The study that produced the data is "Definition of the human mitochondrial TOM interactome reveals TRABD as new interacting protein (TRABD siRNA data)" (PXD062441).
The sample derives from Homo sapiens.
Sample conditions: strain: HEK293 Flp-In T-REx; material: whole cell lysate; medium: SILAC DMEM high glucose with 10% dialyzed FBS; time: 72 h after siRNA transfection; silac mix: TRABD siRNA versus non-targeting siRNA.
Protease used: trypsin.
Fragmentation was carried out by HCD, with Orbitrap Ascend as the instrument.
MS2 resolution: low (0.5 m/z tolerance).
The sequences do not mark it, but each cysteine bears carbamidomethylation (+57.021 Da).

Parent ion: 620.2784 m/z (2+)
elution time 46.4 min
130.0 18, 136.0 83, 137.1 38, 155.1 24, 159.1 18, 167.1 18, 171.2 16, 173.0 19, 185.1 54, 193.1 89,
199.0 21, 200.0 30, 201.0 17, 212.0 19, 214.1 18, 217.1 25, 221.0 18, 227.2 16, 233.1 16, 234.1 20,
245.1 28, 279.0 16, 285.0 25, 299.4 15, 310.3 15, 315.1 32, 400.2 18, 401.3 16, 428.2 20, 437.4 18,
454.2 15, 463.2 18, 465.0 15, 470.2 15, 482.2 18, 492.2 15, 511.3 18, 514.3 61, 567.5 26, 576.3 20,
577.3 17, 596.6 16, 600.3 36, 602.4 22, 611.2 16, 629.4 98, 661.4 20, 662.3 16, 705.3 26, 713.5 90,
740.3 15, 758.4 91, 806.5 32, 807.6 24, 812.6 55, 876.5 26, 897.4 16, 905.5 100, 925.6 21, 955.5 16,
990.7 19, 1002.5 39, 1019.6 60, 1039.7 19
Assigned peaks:
m/z 905.5: y7
m/z 629.4: y5
m/z 758.4: y6
m/z 193.1: a2
m/z 136.0: imm(Y)
m/z 514.3: y4
m/z 1019.6: y8
m/z 185.1: y1
m/z 315.1: y5²⁺
m/z 167.1: y1-H2O
m/z 482.2: b4
m/z 401.3: y3
m/z 454.2: a4
Leading candidate: GYNFEDLTDR[Label:13C(6)15N(4)]
Match confidence: near certain
Mods: a heavy SILAC label on R10 | Calculated monoisotopic mass: 1238.5443 Da | Share of listed intensity explained: 39% | Backbone bonds with an ion: 7 of 9 | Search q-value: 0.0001 | From protein: WD repeat-containing protein 26 (WDR26, Q9H7D7) | Neutral mass: 1238.542 Da